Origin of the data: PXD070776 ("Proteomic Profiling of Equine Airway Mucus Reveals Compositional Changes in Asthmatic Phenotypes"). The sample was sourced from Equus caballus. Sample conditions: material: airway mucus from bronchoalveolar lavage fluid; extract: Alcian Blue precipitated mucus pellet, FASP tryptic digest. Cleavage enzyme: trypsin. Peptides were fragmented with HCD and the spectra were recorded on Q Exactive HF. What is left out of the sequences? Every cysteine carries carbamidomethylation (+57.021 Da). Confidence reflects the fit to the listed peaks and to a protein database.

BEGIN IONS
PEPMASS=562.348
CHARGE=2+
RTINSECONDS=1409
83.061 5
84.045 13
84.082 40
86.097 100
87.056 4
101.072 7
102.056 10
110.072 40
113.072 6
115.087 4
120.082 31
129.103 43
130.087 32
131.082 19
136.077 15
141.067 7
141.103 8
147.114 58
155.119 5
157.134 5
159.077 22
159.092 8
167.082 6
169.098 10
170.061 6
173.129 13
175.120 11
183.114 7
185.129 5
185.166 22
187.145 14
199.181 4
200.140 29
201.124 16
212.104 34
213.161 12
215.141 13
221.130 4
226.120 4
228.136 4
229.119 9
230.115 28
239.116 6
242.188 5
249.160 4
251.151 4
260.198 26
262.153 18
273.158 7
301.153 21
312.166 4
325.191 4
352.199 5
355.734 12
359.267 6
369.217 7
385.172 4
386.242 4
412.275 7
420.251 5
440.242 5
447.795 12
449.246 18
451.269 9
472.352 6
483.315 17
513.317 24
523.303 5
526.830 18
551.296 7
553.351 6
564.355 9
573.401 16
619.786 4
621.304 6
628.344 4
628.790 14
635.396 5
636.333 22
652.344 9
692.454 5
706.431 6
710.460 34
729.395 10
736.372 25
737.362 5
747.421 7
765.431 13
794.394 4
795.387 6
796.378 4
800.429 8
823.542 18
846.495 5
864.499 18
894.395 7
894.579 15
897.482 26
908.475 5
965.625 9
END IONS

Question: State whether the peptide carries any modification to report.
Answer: None to report.

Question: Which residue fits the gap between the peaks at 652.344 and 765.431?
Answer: Gap: 113.087 | Match: leucine or isoleucine (L/I) | Residue mass: 113.084

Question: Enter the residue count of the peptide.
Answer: Length: 11 residues.

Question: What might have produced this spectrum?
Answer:
1) ASAALHTLVLK (firm)

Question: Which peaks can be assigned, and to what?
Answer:
84.082	imm. K-NH3
86.097	imm. L/I
110.072	imm. H
129.103	y1-H2O
130.087	y1-NH3
131.082	a2
141.067	b2-H2O
147.114	y1
157.134	internal AL-CO
159.077	b2
185.129	internal AL
185.166	internal LV-CO
187.145	internal TL-CO
212.104	b3-H2O
213.161	internal LV
215.141	internal TL
230.115	b3
239.116	internal HT
242.188	y2-H2O
251.151	internal LH
260.198	y2
273.158	a4
301.153	b4
352.199	internal LHT
355.734	y6 2+
359.267	y3
412.275	y7 2+
447.795	y8 2+
451.269	internal HTLV
472.352	y4
483.315	y9 2+
523.303	a6
526.830	y10 2+
551.296	b6
573.401	y5
652.344	b7
692.454	y6-H2O
710.460	y6
747.421	b8-H2O
765.431	b8
823.542	y7
846.495	b9-H2O
864.499	b9
894.579	y8
965.625	y9